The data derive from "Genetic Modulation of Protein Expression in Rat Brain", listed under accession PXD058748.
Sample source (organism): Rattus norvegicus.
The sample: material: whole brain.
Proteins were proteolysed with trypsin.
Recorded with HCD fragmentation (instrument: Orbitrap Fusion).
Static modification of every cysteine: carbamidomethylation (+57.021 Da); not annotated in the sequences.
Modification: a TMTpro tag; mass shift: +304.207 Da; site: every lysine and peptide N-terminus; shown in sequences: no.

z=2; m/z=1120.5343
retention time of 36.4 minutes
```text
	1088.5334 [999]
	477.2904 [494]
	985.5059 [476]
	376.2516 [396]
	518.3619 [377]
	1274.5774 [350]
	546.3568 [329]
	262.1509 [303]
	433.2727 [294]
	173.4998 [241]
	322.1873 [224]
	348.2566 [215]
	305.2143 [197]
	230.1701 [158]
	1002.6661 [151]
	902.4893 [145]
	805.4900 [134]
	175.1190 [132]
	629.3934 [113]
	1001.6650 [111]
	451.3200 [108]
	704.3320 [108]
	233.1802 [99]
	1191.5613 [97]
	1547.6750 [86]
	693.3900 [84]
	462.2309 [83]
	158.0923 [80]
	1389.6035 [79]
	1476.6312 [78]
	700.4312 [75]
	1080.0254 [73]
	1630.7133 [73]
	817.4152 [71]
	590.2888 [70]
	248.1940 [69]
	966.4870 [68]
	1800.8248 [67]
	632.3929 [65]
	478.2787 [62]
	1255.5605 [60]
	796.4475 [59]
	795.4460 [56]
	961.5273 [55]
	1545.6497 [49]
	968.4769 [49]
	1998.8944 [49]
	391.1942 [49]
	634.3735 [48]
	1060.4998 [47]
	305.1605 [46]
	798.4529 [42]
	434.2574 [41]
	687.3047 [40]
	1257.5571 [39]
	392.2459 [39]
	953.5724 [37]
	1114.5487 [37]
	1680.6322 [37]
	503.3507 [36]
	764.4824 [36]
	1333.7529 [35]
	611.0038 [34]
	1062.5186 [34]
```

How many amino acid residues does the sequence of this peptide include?
The peptide is 18 residues long.

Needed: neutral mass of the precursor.
It is 2239.054 Da, since (m/z − 1.00728) × 2 gives that value.

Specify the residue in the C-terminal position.
Arginine (R)

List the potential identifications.
AGIM[+15.9949]ASDCEPALNQAESR [very strong, 99%]

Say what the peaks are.
y1-NH3 158.0923; y1 175.1190; y2 262.1509; tag ion 305.2143; a1 348.2566; b1 376.2516; y3 391.1942; b2 433.2727; y4 462.2309; a3 518.3619; b3 546.3568; y5 590.2888; b4-CH4SO 629.3934; y6-NH3 687.3047; b4 693.3900; b5-CH4SO 700.4312; y6 704.3320; y7 817.4152; b7-CH4SO 902.4893; b7 966.4870; y9-NH3 968.4769; y9 985.5059; b8-CH4SO 1062.5186; parent-CH4SO^2 1088.5334; y10 1114.5487; b9-CH4SO 1191.5613; b9 1255.5605; y11-NH3 1257.5571; y11 1274.5774; y12 1389.6035; y13 1476.6312; y14 1547.6750; y15-CH4SO 1630.7133; y17-CH4SO 1800.8248